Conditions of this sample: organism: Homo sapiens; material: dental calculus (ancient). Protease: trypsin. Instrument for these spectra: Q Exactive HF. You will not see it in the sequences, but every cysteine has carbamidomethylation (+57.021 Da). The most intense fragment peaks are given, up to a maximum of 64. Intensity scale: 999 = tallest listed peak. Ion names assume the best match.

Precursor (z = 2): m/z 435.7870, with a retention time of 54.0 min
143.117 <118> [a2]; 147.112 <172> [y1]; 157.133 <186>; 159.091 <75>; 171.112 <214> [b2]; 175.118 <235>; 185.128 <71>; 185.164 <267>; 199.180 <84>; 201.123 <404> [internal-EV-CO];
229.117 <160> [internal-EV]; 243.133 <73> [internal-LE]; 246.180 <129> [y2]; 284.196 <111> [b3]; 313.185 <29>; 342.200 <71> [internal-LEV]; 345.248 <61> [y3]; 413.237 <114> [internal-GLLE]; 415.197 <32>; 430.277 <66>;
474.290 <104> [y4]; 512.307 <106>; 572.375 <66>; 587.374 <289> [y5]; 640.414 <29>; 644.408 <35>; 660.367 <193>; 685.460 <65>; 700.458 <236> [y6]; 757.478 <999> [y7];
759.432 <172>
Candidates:
1. IGLLEVVK [99%]
Mods: none
Theoretical neutral mass: 869.5586 Da
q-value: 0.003
Precursor neutral mass: 869.559 Da